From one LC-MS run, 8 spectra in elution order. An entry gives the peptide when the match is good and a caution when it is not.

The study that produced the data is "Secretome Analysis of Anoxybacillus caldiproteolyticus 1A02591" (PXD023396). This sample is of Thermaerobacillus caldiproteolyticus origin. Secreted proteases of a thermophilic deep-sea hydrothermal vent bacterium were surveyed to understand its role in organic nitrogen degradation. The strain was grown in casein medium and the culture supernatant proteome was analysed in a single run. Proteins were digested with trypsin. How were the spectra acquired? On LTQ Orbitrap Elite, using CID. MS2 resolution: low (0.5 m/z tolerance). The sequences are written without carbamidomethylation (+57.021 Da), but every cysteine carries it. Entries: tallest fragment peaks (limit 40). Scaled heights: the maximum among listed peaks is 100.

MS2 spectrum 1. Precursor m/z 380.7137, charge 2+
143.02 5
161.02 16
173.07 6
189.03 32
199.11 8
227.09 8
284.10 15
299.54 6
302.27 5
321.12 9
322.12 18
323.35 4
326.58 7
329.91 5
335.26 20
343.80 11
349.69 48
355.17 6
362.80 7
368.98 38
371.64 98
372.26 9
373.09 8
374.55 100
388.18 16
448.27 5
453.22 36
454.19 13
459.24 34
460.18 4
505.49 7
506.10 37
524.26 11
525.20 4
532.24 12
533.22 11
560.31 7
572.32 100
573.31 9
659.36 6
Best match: TSLAPGSK
Reliability: 75%
Next best: anything else 25%
Observed mass: 759.413 Da
Peak annotations: a2 (161.02) | b2 (189.03) | b3-H2O (284.10) | b3 (302.27) | y7-H2O^2 (321.12) | b4-H2O (355.17) | precursor-H2O^2 (371.64) | y4 (388.18) | y5 (459.24) | y5 isotope (460.18) | y6 (572.32) | y6 isotope (573.31) | y7 (659.36)

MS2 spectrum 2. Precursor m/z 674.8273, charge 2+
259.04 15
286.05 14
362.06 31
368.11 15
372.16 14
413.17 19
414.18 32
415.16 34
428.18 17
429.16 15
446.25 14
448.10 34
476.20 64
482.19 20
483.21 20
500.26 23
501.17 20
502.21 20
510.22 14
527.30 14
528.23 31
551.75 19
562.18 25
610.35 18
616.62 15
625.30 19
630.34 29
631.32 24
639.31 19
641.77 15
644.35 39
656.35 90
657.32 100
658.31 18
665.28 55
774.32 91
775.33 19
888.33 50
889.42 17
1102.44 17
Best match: VFDVNPDGKSDR
Reliability: 90%
Mods: none
Bonds covered: 6 of 11
Observed mass: 1347.640 Da
Peak annotations: b3 (362.06) | y10^2 (551.75) | y5 (562.18) | y11^2 (625.30) | y7 (774.32) | y7 isotope (775.33) | y8 (888.33) | y8 isotope (889.42) | y10 (1102.44)

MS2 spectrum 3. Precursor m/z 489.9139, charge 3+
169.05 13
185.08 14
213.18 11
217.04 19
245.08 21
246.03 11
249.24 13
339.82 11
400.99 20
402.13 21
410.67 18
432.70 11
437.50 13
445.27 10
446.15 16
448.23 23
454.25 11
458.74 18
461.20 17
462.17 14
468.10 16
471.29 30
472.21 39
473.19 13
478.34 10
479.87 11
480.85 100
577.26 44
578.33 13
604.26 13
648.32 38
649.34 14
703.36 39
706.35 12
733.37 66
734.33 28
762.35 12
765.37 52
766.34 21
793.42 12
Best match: LGRTDYNAEMVAK
Reliability: 90%
Mods: none
Bonds covered: 4 of 12
Observed mass: 1466.720 Da
Peak annotations: b7^2 (410.67) | b8^2 (446.15) | y4 (448.23) | y5 (577.26) | y5 isotope (578.33) | y6 (648.32) | b6 (706.35) | y7 (762.35)

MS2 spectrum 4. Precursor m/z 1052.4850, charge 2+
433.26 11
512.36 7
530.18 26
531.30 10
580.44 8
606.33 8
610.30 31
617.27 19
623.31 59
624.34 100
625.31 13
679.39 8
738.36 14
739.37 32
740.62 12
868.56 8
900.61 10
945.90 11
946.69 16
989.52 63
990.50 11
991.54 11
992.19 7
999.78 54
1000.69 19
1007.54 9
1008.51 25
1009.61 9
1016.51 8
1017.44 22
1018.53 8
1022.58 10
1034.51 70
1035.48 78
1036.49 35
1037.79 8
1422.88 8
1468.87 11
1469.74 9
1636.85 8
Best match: unknown
Observed mass: 2102.955 Da

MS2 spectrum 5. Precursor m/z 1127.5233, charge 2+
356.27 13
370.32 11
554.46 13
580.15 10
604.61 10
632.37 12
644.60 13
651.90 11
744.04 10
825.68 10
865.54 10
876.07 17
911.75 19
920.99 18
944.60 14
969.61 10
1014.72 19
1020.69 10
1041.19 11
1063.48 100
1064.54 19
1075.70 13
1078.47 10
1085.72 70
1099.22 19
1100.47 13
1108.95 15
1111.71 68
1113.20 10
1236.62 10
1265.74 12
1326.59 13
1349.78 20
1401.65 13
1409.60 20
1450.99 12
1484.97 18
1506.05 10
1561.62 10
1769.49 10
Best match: unidentified
Observed mass: 2253.032 Da

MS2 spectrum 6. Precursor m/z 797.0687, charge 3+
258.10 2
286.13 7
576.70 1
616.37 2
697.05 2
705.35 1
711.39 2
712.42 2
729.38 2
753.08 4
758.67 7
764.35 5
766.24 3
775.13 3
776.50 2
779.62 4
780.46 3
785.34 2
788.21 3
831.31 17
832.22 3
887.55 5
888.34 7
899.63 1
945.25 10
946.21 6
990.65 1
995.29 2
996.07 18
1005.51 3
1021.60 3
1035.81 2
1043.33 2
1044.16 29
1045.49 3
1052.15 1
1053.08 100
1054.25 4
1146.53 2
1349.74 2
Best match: VWNTDLGYESTIAAYETSLKK
Reliability: 90%
Mods: none
Bonds covered: 5 of 20
Observed mass: 2388.184 Da
Peak annotations: b2 (286.13) | b5 (616.37) | b6 (729.38) | y20^3 (764.35) | y15^2 (831.31) | y16^2 (887.55) | y17^2 (945.25)

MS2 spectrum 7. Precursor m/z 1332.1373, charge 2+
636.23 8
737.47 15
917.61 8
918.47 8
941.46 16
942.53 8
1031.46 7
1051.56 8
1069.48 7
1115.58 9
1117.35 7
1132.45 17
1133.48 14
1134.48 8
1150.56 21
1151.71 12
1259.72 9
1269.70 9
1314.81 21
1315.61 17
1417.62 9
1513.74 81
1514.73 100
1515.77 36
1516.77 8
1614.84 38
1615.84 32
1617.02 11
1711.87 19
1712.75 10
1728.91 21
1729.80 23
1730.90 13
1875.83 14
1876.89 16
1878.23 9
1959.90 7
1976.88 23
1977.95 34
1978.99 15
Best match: DSVNGTITFNTPSPYQGFTFENVK
Reliability: 90%
Mods: none
Bonds covered: 9 of 23
Observed mass: 2662.260 Da
Peak annotations: y5 (636.23) | y6 (737.47) | b9-H2O (917.61) | b9-NH3 (918.47) | y8 (941.46) | y8 isotope (942.53) | b10-H2O (1031.46) | y9-H2O (1051.56) | y9 (1069.48) | y20-H2O^2 (1115.58) | b11-H2O (1132.45) | b11 (1150.56) | b11 isotope (1151.71) | y13 (1513.74) | y14 (1614.84) | y14 isotope (1615.84) | y15-NH3 (1711.87) | y15-NH3 isotope (1712.75) | y15 (1728.91) | y15 isotope (1729.80) | y16 (1875.83) | y16 isotope (1876.89) | y17-NH3 (1959.90) | y17 (1976.88) | y17 isotope (1977.95)

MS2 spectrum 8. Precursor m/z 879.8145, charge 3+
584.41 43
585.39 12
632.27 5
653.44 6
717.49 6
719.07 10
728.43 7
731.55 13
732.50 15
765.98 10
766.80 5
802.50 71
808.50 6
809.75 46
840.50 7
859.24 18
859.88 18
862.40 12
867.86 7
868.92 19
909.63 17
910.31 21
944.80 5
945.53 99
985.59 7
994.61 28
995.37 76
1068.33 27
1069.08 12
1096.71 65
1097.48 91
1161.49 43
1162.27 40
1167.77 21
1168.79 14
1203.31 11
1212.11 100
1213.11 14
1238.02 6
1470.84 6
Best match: TNTEGFVATVSLLHPPANALSSAVLK
Reliability: 99%
Mods: none
Bonds covered: 13 of 25
Observed mass: 2636.422 Da
Peak annotations: y12^2 (584.41) | b6-H2O (632.27) | y7 (717.49) | y15^2 (765.98) | y24^3 (808.50) | y16^2 (809.75) | y17^2 (859.24) | b17-H2O^2 or b17-NH3^2 (859.88) | b17^2 (868.92) | y18^2 (909.63) | y19^2 (945.53) | y20-H2O^2 (985.59) | y20^2 (994.61) | y21^2 (1068.33) | y22^2 (1096.71) | y23^2 (1161.49) | y12 (1167.77) | y12 isotope (1168.79) | y24^2 (1212.11) | b14 (1470.84)